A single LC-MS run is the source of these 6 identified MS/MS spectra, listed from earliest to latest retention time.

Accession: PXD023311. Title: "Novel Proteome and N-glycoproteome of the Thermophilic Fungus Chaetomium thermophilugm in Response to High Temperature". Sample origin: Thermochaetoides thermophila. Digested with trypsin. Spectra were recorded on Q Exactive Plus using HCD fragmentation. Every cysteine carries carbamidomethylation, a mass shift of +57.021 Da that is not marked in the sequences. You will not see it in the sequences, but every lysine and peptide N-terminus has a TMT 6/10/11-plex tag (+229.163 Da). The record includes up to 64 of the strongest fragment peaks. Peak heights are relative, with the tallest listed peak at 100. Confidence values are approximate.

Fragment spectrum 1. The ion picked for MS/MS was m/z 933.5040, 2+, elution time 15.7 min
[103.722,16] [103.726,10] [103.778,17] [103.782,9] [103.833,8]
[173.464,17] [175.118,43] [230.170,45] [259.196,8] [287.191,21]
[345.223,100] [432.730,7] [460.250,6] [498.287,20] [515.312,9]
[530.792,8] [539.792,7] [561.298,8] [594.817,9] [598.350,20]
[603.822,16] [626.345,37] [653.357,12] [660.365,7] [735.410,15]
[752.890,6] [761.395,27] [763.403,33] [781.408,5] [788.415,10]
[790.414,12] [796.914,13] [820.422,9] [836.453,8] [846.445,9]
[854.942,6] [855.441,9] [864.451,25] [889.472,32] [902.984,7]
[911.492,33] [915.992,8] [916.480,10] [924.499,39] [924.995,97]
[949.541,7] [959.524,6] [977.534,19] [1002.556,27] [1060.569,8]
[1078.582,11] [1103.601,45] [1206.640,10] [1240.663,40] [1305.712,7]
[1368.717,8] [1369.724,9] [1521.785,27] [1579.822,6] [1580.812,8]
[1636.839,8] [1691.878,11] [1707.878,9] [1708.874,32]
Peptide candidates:
#1 GPNQHTITQVTDAVR (0.99)
Share of listed intensity explained: 80% | Backbone bonds with an ion: 13 of 14 | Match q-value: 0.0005 | From protein: T-complex protein 1 subunit zeta (CTHT_0019120, G0S2Z9) | Position in protein: 379-393
Marked peaks:
175.118 → y1
345.223 → y3
460.250 → y4
561.298 → y5
660.365 → y6
889.472 → y8
1002.556 → y9
1103.601 → y10
1240.663 → y11
1368.717 → y12
1579.822 → y14
790.414 → y14++
287.191 → b1
498.287 → b3
626.345 → b4
763.403 → b5
864.451 → b6
977.534 → b7
1078.582 → b8
539.792 → b8++
1206.640 → b9
603.822 → b9++
1305.712 → b10
653.357 → b10++
1521.785 → b12
761.395 → b12++
796.914 → b13++
1691.878 → b14
846.445 → b14++
781.408 → y14-H2O++
959.524 → b7-H2O
1060.569 → b8-H2O
530.792 → b8-H2O++
594.817 → b9-H2O++
259.196 → a1
598.350 → a4
735.410 → a5
836.453 → a6
949.541 → a7
924.499 → prec-H2O++
924.995 → prec-NH3++
230.170 → tag ion
1369.724 → y12 isotope
1580.812 → y14 isotope

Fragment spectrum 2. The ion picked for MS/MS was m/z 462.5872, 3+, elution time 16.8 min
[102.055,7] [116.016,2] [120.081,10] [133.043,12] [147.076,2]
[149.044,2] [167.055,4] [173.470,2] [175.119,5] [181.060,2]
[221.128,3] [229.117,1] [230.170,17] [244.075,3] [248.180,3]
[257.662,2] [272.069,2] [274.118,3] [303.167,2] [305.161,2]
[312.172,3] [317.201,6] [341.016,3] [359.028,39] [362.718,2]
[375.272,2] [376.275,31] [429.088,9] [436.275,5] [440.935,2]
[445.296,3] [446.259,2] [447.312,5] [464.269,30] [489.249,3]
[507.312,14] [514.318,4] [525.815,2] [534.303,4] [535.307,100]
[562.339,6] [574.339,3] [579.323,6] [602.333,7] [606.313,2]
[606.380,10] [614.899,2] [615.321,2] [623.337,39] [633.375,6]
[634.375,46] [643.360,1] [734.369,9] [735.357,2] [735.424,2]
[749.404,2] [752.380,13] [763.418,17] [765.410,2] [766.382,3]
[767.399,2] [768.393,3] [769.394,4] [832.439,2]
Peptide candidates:
#1 SFAVECSK (0.99)
Share of listed intensity explained: 70% | Backbone bonds with an ion: 6 of 7 | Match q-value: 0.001 | From protein: Protein transport protein SEC24 (CTHT_0048450, G0SB06) | Position in protein: 513-520
Marked peaks:
376.275 → y1
623.337 → y3
312.172 → y3++
752.380 → y4
317.201 → b1
464.269 → b2
535.307 → b3
634.375 → b4
763.418 → b5
445.296 → y2-H2O
606.313 → y3-NH3
303.167 → y3-H2O++
734.369 → y4-H2O
735.357 → y4-NH3
446.259 → b2-H2O
436.275 → a2
507.312 → a3
606.380 → a4
735.424 → a5
229.117 → VE internal
102.055 → immonium E
120.081 → immonium F
133.043 → immonium C(cam)
230.170 → tag ion

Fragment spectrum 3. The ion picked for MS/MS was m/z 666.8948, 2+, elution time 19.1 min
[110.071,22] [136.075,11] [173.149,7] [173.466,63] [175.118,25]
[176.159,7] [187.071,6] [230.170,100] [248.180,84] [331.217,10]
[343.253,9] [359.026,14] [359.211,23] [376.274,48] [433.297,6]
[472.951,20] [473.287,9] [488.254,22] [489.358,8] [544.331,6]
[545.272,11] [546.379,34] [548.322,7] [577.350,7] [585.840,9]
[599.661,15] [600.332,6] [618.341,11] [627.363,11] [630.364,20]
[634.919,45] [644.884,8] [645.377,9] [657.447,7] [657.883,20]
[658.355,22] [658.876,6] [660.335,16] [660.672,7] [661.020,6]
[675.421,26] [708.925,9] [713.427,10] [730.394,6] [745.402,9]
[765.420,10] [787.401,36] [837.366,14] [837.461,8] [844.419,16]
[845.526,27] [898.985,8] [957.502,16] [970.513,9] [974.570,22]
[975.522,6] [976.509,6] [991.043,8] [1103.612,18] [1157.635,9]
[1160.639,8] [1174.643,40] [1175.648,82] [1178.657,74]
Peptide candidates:
#1 EEGIEGLK (0.90)
Share of listed intensity explained: 37% | Backbone bonds with an ion: 7 of 7 | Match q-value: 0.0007 | From protein: Vacuolar protein-sorting-associated protein 36 (CTHT_0036750, G0S7L4) | Position in protein: 483-490
Marked peaks:
376.274 → y1
489.358 → y2
546.379 → y3
675.421 → y4
845.526 → y6
974.570 → y7
359.211 → b1
488.254 → b2
545.272 → b3
658.355 → b4
787.401 → b5
844.419 → b6
957.502 → b7
331.217 → a1
630.364 → a4
657.883 → prec-H2O++
230.170 → tag ion

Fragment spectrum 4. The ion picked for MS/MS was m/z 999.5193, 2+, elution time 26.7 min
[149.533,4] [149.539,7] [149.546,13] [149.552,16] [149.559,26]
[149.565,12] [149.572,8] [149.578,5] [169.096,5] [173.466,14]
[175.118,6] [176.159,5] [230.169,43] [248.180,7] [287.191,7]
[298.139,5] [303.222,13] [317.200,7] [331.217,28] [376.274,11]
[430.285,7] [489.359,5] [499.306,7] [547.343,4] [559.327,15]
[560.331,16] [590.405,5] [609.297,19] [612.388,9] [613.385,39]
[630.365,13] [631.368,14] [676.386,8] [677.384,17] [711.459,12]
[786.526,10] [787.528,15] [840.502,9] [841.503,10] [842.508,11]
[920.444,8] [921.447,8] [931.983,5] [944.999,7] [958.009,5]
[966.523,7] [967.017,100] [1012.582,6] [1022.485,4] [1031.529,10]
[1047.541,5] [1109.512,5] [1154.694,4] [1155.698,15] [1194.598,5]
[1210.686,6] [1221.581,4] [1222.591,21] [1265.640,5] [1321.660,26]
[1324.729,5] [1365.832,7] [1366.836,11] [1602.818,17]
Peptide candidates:
#1 FGLEGCESLVPGM[+15.9949]K (0.90)
Share of listed intensity explained: 24% | Backbone bonds with an ion: 8 of 13 | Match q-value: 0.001 | From protein: 2-oxoglutarate dehydrogenase, mitochondrial (CTHT_0001270, G0RZ09) | Position in protein: 292-305
Marked peaks:
376.274 → y1
677.384 → y4
1265.640 → y9
547.343 → b3
676.386 → b4
1022.485 → b7
1109.512 → b8
1222.591 → b9
1321.660 → b10
613.385 → y4-CH4SO
1194.598 → a9
230.169 → tag ion

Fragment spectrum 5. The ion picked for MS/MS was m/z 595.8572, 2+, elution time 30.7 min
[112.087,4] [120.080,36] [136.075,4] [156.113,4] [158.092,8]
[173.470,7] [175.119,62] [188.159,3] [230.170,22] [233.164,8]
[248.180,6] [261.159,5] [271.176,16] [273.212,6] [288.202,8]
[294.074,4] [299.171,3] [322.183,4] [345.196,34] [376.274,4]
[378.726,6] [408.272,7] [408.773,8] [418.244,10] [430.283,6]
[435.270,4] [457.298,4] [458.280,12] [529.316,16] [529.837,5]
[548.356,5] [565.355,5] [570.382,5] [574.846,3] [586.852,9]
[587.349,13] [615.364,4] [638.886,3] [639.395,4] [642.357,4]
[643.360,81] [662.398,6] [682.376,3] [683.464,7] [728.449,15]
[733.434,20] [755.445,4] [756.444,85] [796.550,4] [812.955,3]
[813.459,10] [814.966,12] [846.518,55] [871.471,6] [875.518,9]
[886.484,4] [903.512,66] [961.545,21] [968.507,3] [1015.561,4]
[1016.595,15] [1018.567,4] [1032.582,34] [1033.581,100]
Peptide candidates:
#1 DIANLFIR (0.99)
Share of listed intensity explained: 67% | Backbone bonds with an ion: 7 of 7 | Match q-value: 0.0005 | From protein: Methylenetetrahydrofolate reductase-like protein (CTHT_0033700, G0S5U9) | Position in protein: 384-391
Marked peaks:
175.119 → y1
288.202 → y2
435.270 → y3
548.356 → y4
662.398 → y5
733.434 → y6
846.518 → y7
345.196 → b1
458.280 → b2
529.316 → b3
643.360 → b4
756.444 → b5
903.512 → b6
1016.595 → b7
158.092 → y1-NH3
271.176 → y2-NH3
418.244 → y3-NH3
886.484 → b6-NH3
430.283 → a2
615.364 → a4
728.449 → a5
875.518 → a6
586.852 → prec-H2O++
587.349 → prec-NH3++
233.164 → LF-CO internal
261.159 → LF internal
299.171 → IAN internal
112.087 → immonium R-NH3
120.080 → immonium F
230.170 → tag ion

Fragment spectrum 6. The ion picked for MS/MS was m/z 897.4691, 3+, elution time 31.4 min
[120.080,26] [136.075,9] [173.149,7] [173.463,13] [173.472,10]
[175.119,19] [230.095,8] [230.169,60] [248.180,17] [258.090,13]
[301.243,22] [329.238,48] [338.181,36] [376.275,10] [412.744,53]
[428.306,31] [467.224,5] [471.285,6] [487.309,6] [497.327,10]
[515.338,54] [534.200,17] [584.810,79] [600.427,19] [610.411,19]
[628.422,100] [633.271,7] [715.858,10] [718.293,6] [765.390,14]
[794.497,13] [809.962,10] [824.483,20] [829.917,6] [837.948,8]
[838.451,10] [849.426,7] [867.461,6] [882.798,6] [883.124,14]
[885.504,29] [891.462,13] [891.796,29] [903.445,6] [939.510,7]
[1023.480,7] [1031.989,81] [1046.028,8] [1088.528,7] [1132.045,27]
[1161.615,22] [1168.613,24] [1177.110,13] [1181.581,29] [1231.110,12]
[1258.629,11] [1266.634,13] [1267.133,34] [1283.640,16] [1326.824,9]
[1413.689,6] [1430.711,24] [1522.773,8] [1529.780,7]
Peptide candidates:
#1 VVSLPCFEVFDTQDKEYR (0.99)
Share of listed intensity explained: 83% | Backbone bonds with an ion: 15 of 17 | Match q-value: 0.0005 | From protein: Transketolase (CTHT_0066780, G0SGL7) | Position in protein: 585-602
Marked peaks:
175.119 → y1
338.181 → y2
467.224 → y3
824.483 → y4
412.744 → y4++
939.510 → y5
1168.613 → y7
584.810 → y7++
1283.640 → y8
1430.711 → y9
715.858 → y9++
1529.780 → y10
765.390 → y10++
829.917 → y11++
903.445 → y12++
1031.989 → y14++
1088.528 → y15++
1132.045 → y16++
1181.581 → y17++
329.238 → b1
428.306 → b2
515.338 → b3
628.422 → b4
885.504 → b6
1161.615 → b8
1522.773 → b11
1177.110 → b16++
1258.629 → b17++
1413.689 → y9-NH3
1023.480 → y14-NH3++
497.327 → b3-H2O
610.411 → b4-H2O
301.243 → a1
600.427 → a4
891.462 → prec-H2O+++
891.796 → prec-NH3+++
230.095 → PC-CO internal
258.090 → PC internal
487.309 → KE internal
534.200 → PCFE internal
633.271 → PCFEV internal
120.080 → immonium F
136.075 → immonium Y
230.169 → tag ion